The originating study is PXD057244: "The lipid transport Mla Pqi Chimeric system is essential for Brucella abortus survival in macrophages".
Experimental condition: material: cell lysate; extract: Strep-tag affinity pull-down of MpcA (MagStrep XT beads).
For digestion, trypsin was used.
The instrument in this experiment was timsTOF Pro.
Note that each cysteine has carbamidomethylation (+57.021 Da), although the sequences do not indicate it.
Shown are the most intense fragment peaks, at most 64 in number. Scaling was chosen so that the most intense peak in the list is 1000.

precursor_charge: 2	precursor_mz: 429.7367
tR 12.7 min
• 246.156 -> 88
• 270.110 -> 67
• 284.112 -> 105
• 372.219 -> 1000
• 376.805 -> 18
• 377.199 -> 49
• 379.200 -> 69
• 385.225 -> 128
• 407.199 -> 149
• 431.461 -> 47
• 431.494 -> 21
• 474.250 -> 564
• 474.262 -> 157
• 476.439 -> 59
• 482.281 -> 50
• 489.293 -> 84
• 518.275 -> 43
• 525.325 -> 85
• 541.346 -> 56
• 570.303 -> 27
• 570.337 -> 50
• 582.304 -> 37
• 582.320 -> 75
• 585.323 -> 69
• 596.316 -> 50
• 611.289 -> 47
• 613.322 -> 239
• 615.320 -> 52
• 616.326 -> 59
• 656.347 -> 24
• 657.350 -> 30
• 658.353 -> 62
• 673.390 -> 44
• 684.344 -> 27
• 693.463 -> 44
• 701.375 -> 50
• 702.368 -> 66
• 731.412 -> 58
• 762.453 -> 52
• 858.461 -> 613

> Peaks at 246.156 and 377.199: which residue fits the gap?
The gap comes to 131.043. The residue that fits is methionine (M), residue mass 131.040.

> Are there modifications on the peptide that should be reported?
None to report.

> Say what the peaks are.
246.156 is y2+; 372.219 is y6++; 377.199 is y3+; 385.225 is b3+; 474.250 is y4+; 482.281 is b4+; 585.323 is a5+; 613.322 is b5+; 684.344 is b6+; 858.461 is precursor+

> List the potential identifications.
DIRPMAR
Confidence: 0.98

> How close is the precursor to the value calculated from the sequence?
Taking 429.7344 as the calculated m/z, the error equals +5.5 ppm.